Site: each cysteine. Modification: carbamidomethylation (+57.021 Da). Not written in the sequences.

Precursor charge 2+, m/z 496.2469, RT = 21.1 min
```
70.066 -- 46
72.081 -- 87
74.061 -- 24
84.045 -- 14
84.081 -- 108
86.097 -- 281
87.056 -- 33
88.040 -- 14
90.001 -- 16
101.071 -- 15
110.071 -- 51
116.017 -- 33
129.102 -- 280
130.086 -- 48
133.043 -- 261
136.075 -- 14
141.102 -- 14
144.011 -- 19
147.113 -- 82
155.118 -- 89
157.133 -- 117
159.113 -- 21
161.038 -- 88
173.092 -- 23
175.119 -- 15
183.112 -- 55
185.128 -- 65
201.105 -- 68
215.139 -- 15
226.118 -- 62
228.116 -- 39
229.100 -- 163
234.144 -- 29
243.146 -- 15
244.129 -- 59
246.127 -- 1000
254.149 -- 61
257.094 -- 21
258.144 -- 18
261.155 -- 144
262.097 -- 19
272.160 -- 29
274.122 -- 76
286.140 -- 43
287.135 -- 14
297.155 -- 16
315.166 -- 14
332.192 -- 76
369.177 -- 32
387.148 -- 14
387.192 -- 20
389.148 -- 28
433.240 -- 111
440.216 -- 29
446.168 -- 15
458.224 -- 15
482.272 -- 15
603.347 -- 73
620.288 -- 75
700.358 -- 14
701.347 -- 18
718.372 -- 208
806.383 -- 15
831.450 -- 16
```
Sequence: ALQAM[Oxidation]EANK - 98%
PTMs: oxidation on M5
Formula: C40H70N12O15S
Bond coverage: 4 of 8
Protein match: Beta-barrel assembly-enhancing protease (bepA, Q8XAD2)
Location: 316-324
Stretches of unproven order: A1-L2, Q3-E6
Peak assignments:
  147.113 y1
  261.155 y2
  332.192 y3
  185.128 b2
  129.102 y1-H2O
  130.086 y1-NH3
  243.146 y2-H2O
  244.129 y2-NH3
  315.166 y3-NH3
  157.133 a2
  84.045 imm. E-H2O
  84.081 imm. K-NH3
  86.097 imm. L/I
  87.056 imm. N
  101.071 imm. Q

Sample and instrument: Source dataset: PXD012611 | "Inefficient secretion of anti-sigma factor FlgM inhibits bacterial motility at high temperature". The specimen is from Escherichia coli. The protein sample was treated with trypsin for digestion. Source instrument: Q Exactive.